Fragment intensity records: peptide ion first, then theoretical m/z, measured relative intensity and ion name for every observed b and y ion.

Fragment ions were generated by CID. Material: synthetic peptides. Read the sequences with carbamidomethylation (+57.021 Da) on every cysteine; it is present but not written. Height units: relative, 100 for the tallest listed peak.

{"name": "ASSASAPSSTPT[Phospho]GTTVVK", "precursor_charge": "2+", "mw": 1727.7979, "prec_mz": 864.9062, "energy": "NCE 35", "ions": {"1254.60": [100, "y(12)"],"847.38": [44, "b(10)"],"1070.51": [18, "y(10)"],"475.21": [13, "b(6)"],"882.43": [13, "y(8)"],"627.80": [9, "y(12)++"],"663.32": [8, "y(13)++"],"785.38": [8, "y(7)"],"1157.54": [8, "y(11)"],"659.30": [7, "b(8)"],"983.48": [7, "y(9)"],"829.39": [6, "y(17)++"],"1325.63": [5, "y(13)"],"1412.67": [5, "y(14)"],"446.30": [4, "y(4)"],"404.18": [3, "b(5)"],"547.34": [3, "y(5)"],"572.27": [3, "b(7)"],"604.37": [3, "y(6)"],"706.84": [3, "y(14)++"],"1483.63": [3, "b(16)"],"1582.70": [3, "b(17)"],"317.15": [2, "b(4)"],"246.11": [1, "b(3)"],"579.28": [1, "y(11)++"]}}

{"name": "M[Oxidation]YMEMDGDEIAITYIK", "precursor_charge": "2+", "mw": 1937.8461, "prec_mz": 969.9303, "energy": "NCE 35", "ions": {"524.31": [100, "y(4)"],"1122.60": [90, "y(10)"],"1237.63": [88, "y(11)"],"708.43": [84, "y(6)"],"1368.67": [62, "y(12)"],"1497.71": [57, "y(13)"],"1415.55": [53, "b(12)"],"817.26": [41, "b(6)"],"637.39": [35, "y(5)"],"821.51": [34, "y(7)"],"950.56": [34, "y(8)"],"1231.43": [34, "b(10)"],"442.15": [32, "b(3)"],"1302.47": [32, "b(11)"],"571.19": [28, "b(4)"],"702.23": [28, "b(5)"],"1628.75": [26, "y(14)"],"1792.75": [24, "b(15)"],"423.26": [22, "y(3)"],"1516.60": [21, "b(13)"],"311.11": [18, "b(2)"],"684.84": [15, "y(12)++"],"814.88": [13, "y(14)++"],"874.28": [13, "b(7)"],"1065.58": [13, "y(9)"],"1118.35": [12, "b(9)"],"619.32": [10, "y(11)++"],"989.30": [7, "b(8)"],"749.36": [6, "y(13)++"],"1679.66": [4, "b(14)"],"475.78": [3, "y(8)++"],"533.29": [3, "y(9)++"],"561.81": [3, "y(10)++"]}}

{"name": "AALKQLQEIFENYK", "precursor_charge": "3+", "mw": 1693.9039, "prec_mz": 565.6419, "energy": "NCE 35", "ions": {"776.92": [100, "y(12)++"],"720.38": [51, "y(11)++"],"656.33": [35, "y(10)++"],"812.44": [5, "y(13)++"],"813.41": [5, "y(6)"],"256.17": [3, "b(3)"],"384.26": [2, "b(4)"],"535.76": [1, "y(8)++"]}}

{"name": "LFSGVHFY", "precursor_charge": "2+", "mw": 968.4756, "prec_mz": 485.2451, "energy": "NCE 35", "ions": {"709.33": [100, "y(6)"],"261.16": [34, "b(2)"],"622.30": [7, "y(5)"],"348.19": [5, "b(3)"],"466.21": [4, "y(3)"],"856.40": [4, "y(7)"],"788.41": [3, "b(7)"],"182.08": [2, "y(1)"],"329.15": [2, "y(2)"],"504.28": [2, "b(5)"],"565.28": [2, "y(4)"],"641.34": [2, "b(6)"],"394.71": [1, "b(7)++"]}}

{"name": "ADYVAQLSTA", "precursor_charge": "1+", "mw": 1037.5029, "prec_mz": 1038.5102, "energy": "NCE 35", "ions": {"761.38": [100, "b(7)"],"848.41": [56, "b(8)"],"949.46": [52, "b(9)"],"648.30": [15, "b(6)"],"590.31": [7, "y(6)"],"519.28": [5, "y(5)"],"520.24": [5, "b(5)"],"852.45": [3, "y(8)"],"449.20": [2, "b(4)"],"689.38": [2, "y(7)"]}}

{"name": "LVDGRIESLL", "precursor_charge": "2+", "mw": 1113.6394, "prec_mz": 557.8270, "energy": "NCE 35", "ions": {"492.28": [100, "b(9)++"],"902.49": [69, "y(8)"],"783.44": [28, "b(7)"],"983.55": [25, "b(9)"],"870.47": [20, "b(8)"],"435.74": [12, "b(8)++"],"501.28": [12, "y(9)++"],"213.16": [11, "b(2)"],"541.31": [9, "b(5)"],"787.47": [9, "y(7)"],"654.39": [8, "b(6)"],"245.19": [6, "y(2)"],"327.70": [5, "b(6)++"],"332.22": [5, "y(3)"],"1001.56": [5, "y(9)"],"328.19": [4, "b(3)"],"385.21": [3, "b(4)"],"451.75": [3, "y(8)++"],"461.26": [3, "y(4)"],"730.45": [3, "y(6)"],"392.22": [2, "b(7)++"],"574.34": [2, "y(5)"],"394.24": [1, "y(7)++"]}}

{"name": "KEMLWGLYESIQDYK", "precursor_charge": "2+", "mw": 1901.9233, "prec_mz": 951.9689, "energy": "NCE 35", "ions": {"1215.59": [100, "y(10)"],"1045.48": [59, "y(8)"],"1401.67": [59, "y(11)"],"1593.76": [44, "b(13)"],"858.45": [31, "b(7)"],"688.35": [29, "b(5)"],"753.38": [28, "y(6)"],"882.42": [25, "y(7)"],"1150.56": [21, "b(9)"],"1158.57": [21, "y(9)"],"1021.52": [17, "b(8)"],"310.18": [16, "y(2)"],"1350.68": [14, "b(11)"],"1514.75": [12, "y(12)"],"1478.73": [11, "b(12)"],"1645.79": [11, "y(13)"],"502.27": [10, "b(4)"],"553.26": [8, "y(4)"],"745.37": [8, "b(6)"],"1756.83": [8, "b(14)"],"1774.84": [7, "y(14)"],"425.20": [6, "y(3)"],"666.35": [6, "y(5)"],"1237.59": [6, "b(10)"],"878.92": [5, "b(14)++"],"389.19": [4, "b(3)"],"575.78": [3, "b(9)++"],"797.38": [3, "b(13)++"],"887.92": [3, "y(14)++"],"701.34": [2, "y(11)++"],"823.40": [2, "y(13)++"],"523.25": [1, "y(8)++"],"619.30": [1, "b(10)++"]}}

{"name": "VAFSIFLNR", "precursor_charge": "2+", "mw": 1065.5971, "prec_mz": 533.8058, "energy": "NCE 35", "ions": {"549.31": [100, "y(4)"],"448.75": [57, "y(7)++"],"896.50": [45, "y(7)"],"749.43": [31, "y(6)"],"662.40": [25, "y(5)"],"402.25": [23, "y(3)"],"518.30": [23, "b(5)"],"289.16": [17, "y(2)"],"665.37": [9, "b(6)"],"318.18": [8, "b(3)"],"405.21": [8, "b(4)"],"778.45": [8, "b(7)"],"171.11": [7, "b(2)"],"967.54": [4, "y(8)"],"175.12": [2, "y(1)"],"484.27": [2, "y(8)++"],"892.49": [2, "b(8)"]}}